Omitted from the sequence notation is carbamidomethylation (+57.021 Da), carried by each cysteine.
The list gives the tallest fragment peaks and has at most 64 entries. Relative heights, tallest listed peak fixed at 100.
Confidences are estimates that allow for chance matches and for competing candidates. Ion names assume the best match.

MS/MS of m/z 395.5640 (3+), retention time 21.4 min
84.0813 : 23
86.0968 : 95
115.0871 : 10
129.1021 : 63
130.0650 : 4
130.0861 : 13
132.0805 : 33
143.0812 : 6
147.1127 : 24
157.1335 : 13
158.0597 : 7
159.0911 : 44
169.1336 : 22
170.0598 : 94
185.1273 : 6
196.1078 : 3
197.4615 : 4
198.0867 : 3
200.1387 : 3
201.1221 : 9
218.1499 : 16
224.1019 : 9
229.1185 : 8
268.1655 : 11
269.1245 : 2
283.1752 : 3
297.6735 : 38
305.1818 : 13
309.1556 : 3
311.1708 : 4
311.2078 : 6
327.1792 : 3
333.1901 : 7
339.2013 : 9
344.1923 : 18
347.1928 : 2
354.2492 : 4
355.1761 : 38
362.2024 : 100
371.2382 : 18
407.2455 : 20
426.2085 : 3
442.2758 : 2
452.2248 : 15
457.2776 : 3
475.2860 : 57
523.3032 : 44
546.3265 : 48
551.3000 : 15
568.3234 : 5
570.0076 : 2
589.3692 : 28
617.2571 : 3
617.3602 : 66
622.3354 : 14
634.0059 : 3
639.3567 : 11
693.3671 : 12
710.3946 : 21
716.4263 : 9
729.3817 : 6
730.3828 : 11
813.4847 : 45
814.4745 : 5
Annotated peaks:
y1 +K: 147.1127
y2 +A: 218.1499
y3 +S: 305.1818
y4 +G: 362.2024
y5 +I: 475.2860
y6 +A: 546.3265
y7 +A: 617.3602
y8 +V: 716.4263
y9 +P: 813.4847
y9++: 407.2455
b5: 568.3234
b6 +A: 639.3567
b7 +A: 710.3946
y1-H2O: 129.1021
y1-NH3: 130.0861
y2-H2O: 200.1387
y2-NH3: 201.1221
y4-H2O: 344.1923
y5-H2O: 457.2776
b3-NH3: 355.1761
b4-NH3: 452.2248
b5-NH3: 551.3000
b6-NH3: 622.3354
b7-NH3: 693.3671
b7-NH3++: 347.1928
int(AA-CO): 115.0871
int(AA): 143.0812
int(AI-CO): 157.1335
int(AI): 185.1273
int(PVA): 268.1655
int(GKP): 283.1752
int(PVAA): 339.2013
K-NH3 immonium: 84.0813
L/I immonium: 86.0968
W immonium: 159.0911
Peptide candidates:
1. WGKPVAAIGSAK [99%]
Mods: none; Calculated mass: 1183.6713 Da; Mass error: -1.0 ppm; Bonds covered: 9 of 11; Protein's organism: Sordaria macrospora; Measured neutral mass: 1183.670 Da

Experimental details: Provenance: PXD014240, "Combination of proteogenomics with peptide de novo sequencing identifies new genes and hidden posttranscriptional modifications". The sample analysed here came from Sordaria macrospora. Recorded for this sample: strain: R19027 (wild type); genotype: wild type; genome: PRJNA391581; material: mycelium; time: 7 days; medium: BMM liquid medium; method: trypsin digestion, pH 8. Proteins were cut into peptides with trypsin.